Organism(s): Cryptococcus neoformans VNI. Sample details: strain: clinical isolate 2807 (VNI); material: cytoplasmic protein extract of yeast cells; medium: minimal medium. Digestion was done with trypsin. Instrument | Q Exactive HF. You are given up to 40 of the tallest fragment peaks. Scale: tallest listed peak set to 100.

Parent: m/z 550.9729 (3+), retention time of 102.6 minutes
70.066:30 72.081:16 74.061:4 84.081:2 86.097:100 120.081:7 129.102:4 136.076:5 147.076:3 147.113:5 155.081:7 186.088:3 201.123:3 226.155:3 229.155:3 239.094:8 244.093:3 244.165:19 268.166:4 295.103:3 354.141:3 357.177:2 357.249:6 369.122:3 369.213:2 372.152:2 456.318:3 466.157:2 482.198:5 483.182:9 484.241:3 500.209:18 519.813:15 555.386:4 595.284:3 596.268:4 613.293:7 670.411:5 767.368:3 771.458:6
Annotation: {"y1": 147.113, "y1++": 74.061, "y2": 244.165, "y3": 357.249, "y4": 456.318, "y5": 555.386, "y6": 670.411, "y7": 771.458, "y10++": 519.813, "b2": 186.088, "b5": 500.209, "b6": 613.293, "b8": 767.368, "y1-H2O": 129.102, "y2-H2O": 226.155, "b4-NH3": 354.141, "b5-H2O": 482.198, "b5-NH3": 483.182, "b6-H2O": 595.284, "b6-NH3": 596.268, "PG internal": 155.081, "NE internal": 244.093, "LPG internal": 268.166, "NEL internal": 357.177, "PGLT internal": 369.213, "GANE internal": 372.152, "PGLTD internal": 484.241, "imm P": 70.066, "imm V": 72.081, "imm K-NH3": 84.081, "imm L/I": 86.097}
ID: QGANELPGLTDVVLPK (confidence 0.99)
Precursor mass error: -1.2 ppm | Share of listed intensity explained: 89% | Bonds covered: 11 of 15 | Protein: 40S ribosomal protein S6 (CNAG_01152, J9VL75) | Location: 116-131 | Protein's organism: Cryptococcus neoformans | Observed mass: 1649.897 Da